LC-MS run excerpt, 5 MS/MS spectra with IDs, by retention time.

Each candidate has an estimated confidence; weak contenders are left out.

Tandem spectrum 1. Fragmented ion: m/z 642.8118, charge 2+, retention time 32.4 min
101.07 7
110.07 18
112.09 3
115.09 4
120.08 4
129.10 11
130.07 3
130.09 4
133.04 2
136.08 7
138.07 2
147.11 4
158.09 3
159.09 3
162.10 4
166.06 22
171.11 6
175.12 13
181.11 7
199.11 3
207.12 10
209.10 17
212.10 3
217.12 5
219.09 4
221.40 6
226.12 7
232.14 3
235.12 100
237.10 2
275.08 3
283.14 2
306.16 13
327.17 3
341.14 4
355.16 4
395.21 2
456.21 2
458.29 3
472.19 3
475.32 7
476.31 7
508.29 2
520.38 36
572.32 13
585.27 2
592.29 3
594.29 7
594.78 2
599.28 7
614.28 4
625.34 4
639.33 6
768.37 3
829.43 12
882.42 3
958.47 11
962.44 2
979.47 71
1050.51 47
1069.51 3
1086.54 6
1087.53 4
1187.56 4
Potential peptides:
1. PHAPNEMLYGR - confident
Modifications: none | Chemical formula: C56H85N17O16S | Bonds covered: 10 of 10 | Protein: Glutathione S-transferase LANCL1 (LANCL1, O43813) | Protein's organism: Homo sapiens
Peak identities:
101.07 7 ?
110.07 18 imm H
112.09 3 imm R-NH3
115.09 4 ?
120.08 4 ?
129.10 11 ?
130.07 3 ?
130.09 4 ?
133.04 2 ?
136.08 7 imm Y
138.07 2 ?
147.11 4 ?
158.09 3 y1-NH3+
159.09 3 ?
162.10 4 ?
166.06 22 ?
171.11 6 ?
175.12 13 y1+
181.11 7 HA-CO internal
199.11 3 ?
207.12 10 a2+
209.10 17 HA internal
212.10 3 PN internal
217.12 5 ?
219.09 4 ?
221.40 6 ?
226.12 7 ?
232.14 3 y2+
235.12 100 b2+
237.10 2 ?
275.08 3 ?
283.14 2 APN internal
306.16 13 b3+
327.17 3 ?
341.14 4 PNE internal
355.16 4 ?
395.21 2 y3+
456.21 2 ?
458.29 3 ?
472.19 3 PNEM internal
475.32 7 ?
476.31 7 ?
508.29 2 y4+
520.38 36 ?
572.32 13 ?
585.27 2 PNEML internal
592.29 3 ?
594.29 7 y10++
594.78 2 ?
599.28 7 ?
614.28 4 ?
625.34 4 ?
639.33 6 y5+
768.37 3 y6+
829.43 12 ?
882.42 3 y7+
958.47 11 ?
962.44 2 y8-NH3+
979.47 71 y8+
1050.51 47 y9+
1069.51 3 ?
1086.54 6 ?
1087.53 4 ?
1187.56 4 y10+

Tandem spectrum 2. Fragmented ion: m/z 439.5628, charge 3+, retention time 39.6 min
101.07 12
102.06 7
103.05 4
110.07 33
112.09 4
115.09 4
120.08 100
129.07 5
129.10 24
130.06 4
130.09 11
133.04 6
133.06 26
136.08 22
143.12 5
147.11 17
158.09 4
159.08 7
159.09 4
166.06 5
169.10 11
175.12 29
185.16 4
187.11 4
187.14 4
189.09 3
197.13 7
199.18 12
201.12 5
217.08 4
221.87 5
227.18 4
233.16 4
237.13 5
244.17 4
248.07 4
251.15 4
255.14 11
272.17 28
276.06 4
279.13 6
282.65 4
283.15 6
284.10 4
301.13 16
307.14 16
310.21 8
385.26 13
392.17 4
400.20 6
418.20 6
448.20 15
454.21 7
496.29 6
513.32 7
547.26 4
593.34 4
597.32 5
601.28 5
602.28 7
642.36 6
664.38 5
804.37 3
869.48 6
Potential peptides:
1. FYHVQEQLPR - confident
Modifications: none | Chemical formula: C61H89N17O16 | Bonds covered: 7 of 9 | Protein: 2-hydroxyacyl-CoA lyase 1 (HACL1, Q9UJ83) | Protein's organism: Homo sapiens
Peak identities:
101.07 12 imm Q
102.06 7 imm E
103.05 4 ?
110.07 33 imm H
112.09 4 imm R-NH3
115.09 4 ?
120.08 100 imm F
129.07 5 ?
129.10 24 ?
130.06 4 ?
130.09 11 ?
133.04 6 ?
133.06 26 ?
136.08 22 imm Y
143.12 5 ?
147.11 17 ?
158.09 4 y1-NH3+
159.08 7 ?
159.09 4 ?
166.06 5 ?
169.10 11 ?
175.12 29 y1+
185.16 4 ?
187.11 4 ?
187.14 4 ?
189.09 3 ?
197.13 7 ?
199.18 12 ?
201.12 5 ?
217.08 4 ?
221.87 5 ?
227.18 4 ?
233.16 4 ?
237.13 5 HV internal
244.17 4 ?
248.07 4 ?
251.15 4 ?
255.14 11 y2-NH3+
272.17 28 y2+
276.06 4 ?
279.13 6 ?
282.65 4 ?
283.15 6 a2+
284.10 4 ?
301.13 16 YH internal
307.14 16 ?
310.21 8 ?
385.26 13 y3+
392.17 4 ?
400.20 6 YHV internal
418.20 6 ?
448.20 15 b3+
454.21 7 ?
496.29 6 y4-NH3+
513.32 7 y4+
547.26 4 b4+
593.34 4 ?
597.32 5 ?
601.28 5 ?
602.28 7 ?
642.36 6 y5+
664.38 5 ?
804.37 3 b6+
869.48 6 y7+

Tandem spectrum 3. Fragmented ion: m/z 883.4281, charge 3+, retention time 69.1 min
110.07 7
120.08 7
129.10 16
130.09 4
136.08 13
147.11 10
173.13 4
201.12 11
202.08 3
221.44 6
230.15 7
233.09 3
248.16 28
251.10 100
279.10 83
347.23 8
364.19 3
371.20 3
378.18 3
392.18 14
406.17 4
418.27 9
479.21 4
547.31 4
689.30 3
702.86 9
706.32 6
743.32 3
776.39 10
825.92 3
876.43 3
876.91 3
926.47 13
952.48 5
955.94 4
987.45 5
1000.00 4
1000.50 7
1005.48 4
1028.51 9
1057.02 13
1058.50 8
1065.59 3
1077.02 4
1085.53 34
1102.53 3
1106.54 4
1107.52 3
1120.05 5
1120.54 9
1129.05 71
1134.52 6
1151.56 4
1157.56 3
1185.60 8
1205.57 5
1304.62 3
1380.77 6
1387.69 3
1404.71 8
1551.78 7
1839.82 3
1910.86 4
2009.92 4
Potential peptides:
1. DYISGGGFSNVFPRPSYQEEAVTK - confident
Modifications: none | Chemical formula: C119H174N30O39 | Bonds covered: 15 of 23 | Protein: Tripeptidyl-peptidase 1 (TPP1, O14773) | Protein's organism: Homo sapiens
Peak identities:
110.07 7 ?
120.08 7 imm F
129.10 16 y1-H2O+
130.09 4 y1-NH3+
136.08 13 imm Y
147.11 10 y1+
173.13 4 ?
201.12 11 y4-NH3++
202.08 3 SN internal
221.44 6 ?
230.15 7 y2-H2O+
233.09 3 ?
248.16 28 y2+
251.10 100 a2+
279.10 83 b2+
347.23 8 y3+
364.19 3 a3+
371.20 3 ?
378.18 3 ?
392.18 14 b3+
406.17 4 GFSN internal
418.27 9 y4+
479.21 4 b4+
547.31 4 y5+
689.30 3 ?
702.86 9 y12++
706.32 6 ?
743.32 3 ?
776.39 10 y13++
825.92 3 ?
876.43 3 ?
876.91 3 ?
926.47 13 y16++
952.48 5 ?
955.94 4 ?
987.45 5 ?
1000.00 4 y17++
1000.50 7 y17++ M+1
1005.48 4 ?
1028.51 9 y18++
1057.02 13 y19++
1058.50 8 ?
1065.59 3 ?
1077.02 4 y20-NH3++
1085.53 34 y20++
1102.53 3 ?
1106.54 4 ?
1107.52 3 ?
1120.05 5 y21-H2O++
1120.54 9 y21-NH3++
1129.05 71 y21++
1134.52 6 y10-NH3+
1151.56 4 y10+
1157.56 3 ?
1185.60 8 y22++
1205.57 5 ?
1304.62 3 ?
1380.77 6 ?
1387.69 3 y12-NH3+
1404.71 8 y12+
1551.78 7 y13+
1839.82 3 ?
1910.86 4 ?
2009.92 4 ?

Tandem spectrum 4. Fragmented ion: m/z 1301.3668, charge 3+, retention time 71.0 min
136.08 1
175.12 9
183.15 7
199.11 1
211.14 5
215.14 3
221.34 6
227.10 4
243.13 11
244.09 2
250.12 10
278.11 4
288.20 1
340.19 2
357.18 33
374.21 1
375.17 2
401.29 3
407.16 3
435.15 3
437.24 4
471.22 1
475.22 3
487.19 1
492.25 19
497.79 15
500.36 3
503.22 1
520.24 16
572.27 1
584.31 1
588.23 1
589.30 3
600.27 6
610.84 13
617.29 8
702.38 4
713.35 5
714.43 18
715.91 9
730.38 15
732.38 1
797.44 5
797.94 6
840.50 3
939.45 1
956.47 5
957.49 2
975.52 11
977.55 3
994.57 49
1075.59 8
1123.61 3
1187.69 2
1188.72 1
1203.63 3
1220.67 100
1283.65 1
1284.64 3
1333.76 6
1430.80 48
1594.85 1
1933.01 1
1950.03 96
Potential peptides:
1. [Acetyl]-AAAKPNNLSLVVHGPGDLRLENYPIPEPGPNEVLLR - probable
Modifications: acetylation on the N-terminus | Chemical formula: C175H281N49O52 | Bonds covered: 12 of 35 | Protein: Sorbitol dehydrogenase (SORD, Q00796) | Protein's organism: Homo sapiens
Peak identities:
136.08 1 imm Y
175.12 9 y1+
183.15 7 PI-CO internal
199.11 1 PE-CO internal
211.14 5 PI internal
215.14 3 LE-CO internal
221.34 6 ?
227.10 4 PE internal
243.13 11 LE internal
244.09 2 EN internal
250.12 10 NY-CO internal
278.11 4 NY internal
288.20 1 y2+
340.19 2 IPE internal
357.18 33 LEN internal
374.21 1 YPI internal
375.17 2 NYP internal
401.29 3 y3+
407.16 3 ENY internal
435.15 3 ?
437.24 4 PIPE internal
471.22 1 ?
475.22 3 ?
487.19 1 ?
492.25 19 ?
497.79 15 y9++
500.36 3 y4+
503.22 1 ?
520.24 16 LENY internal
572.27 1 ?
584.31 1 ?
588.23 1 ?
589.30 3 ?
600.27 6 ?
610.84 13 y11++
617.29 8 ?
702.38 4 ?
713.35 5 ?
714.43 18 ?
715.91 9 y13++
730.38 15 ?
732.38 1 ?
797.44 5 y14++
797.94 6 y14++ M+1
840.50 3 y7+
939.45 1 ?
956.47 5 ?
957.49 2 ?
975.52 11 y17++
977.55 3 y9-NH3+
994.57 49 y9+
1075.59 8 ?
1123.61 3 y10+
1187.69 2 ?
1188.72 1 ?
1203.63 3 y11-NH3+
1220.67 100 y11+
1283.65 1 ?
1284.64 3 ?
1333.76 6 y12+
1430.80 48 y13+
1594.85 1 ?
1933.01 1 y17-NH3+
1950.03 96 y17+

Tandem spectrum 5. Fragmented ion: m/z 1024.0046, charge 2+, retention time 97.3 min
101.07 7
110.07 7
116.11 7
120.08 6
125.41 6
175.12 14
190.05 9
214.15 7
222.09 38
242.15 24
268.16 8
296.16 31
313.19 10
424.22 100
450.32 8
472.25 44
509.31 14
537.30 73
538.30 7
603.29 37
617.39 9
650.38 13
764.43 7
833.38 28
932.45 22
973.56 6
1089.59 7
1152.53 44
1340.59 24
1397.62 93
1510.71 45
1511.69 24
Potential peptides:
1. [Gln->pyro-Glu]-QAIQILGGMGYVTEMPAER - confident
Modifications: cyclisation to pyroglutamate on the N-terminus | Chemical formula: C89H143N23O28S2 | Bonds covered: 12 of 18 | Protein: Short-chain specific acyl-CoA dehydrogenase, mitochondrial (ACADS, P16219) | Protein's organism: Homo sapiens
Peak identities:
101.07 7 imm Q
110.07 7 ?
116.11 7 ?
120.08 6 ?
125.41 6 ?
175.12 14 y1+
190.05 9 ?
214.15 7 ?
222.09 38 ?
242.15 24 IQ internal
268.16 8 a3+
296.16 31 b3+
313.19 10 AIQ internal
424.22 100 b4+
450.32 8 ?
472.25 44 y4+
509.31 14 a5+
537.30 73 b5+
538.30 7 ?
603.29 37 y5+
617.39 9 ?
650.38 13 b6+
764.43 7 b8+
833.38 28 y7+
932.45 22 y8+
973.56 6 ?
1089.59 7 ?
1152.53 44 y10+
1340.59 24 y12+
1397.62 93 y13+
1510.71 45 y14+
1511.69 24 ?

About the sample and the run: The specimen is from Homo sapiens. Sample conditions: material: liver tissue; method: LC-MS/MS, Q Exactive HF. Fragmentation was done with HCD.